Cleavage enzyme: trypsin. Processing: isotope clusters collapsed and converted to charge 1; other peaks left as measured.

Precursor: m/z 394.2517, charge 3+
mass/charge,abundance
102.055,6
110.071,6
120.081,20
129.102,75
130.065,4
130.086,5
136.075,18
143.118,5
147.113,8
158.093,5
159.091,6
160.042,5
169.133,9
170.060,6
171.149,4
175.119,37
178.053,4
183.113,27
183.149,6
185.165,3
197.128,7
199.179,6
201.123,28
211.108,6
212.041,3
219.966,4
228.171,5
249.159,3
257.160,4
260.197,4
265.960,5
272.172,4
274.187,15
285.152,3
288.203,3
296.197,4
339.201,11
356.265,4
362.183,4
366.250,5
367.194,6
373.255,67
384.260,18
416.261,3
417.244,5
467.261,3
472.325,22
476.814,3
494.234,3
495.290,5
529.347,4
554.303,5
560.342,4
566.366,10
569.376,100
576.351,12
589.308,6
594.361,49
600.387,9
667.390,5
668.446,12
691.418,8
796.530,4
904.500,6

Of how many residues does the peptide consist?
Number of residues: 11.

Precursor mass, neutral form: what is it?
By the relation M = (m/z − 1.00728) × 3, M is 1179.733 Da.

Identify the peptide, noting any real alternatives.
1. EVGVKVPVVVR, 0.99

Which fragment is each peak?
102.055: a1, 158.093: y1-NH3, 169.133: int. VP-CO, 175.119: y1, 197.128: int. VP, 201.123: a2, 211.108: b2-H2O, 228.171: int. VK, 274.187: y2, 296.197: int. VPV, 367.194: b4-H2O, 373.255: y3, 384.260: int. VGVK, 472.325: y4, 476.814: y9^2, 495.290: b5-H2O, 569.376: y5, 594.361: b6-H2O, 668.446: y6, 691.418: b7-H2O

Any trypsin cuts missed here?
1 in total, after K5.

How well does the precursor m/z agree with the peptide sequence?
We calculate m/z 394.2519, so the error is -0.6 ppm.

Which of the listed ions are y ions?
y1, y2, y3, y4, y5, y6 and y9.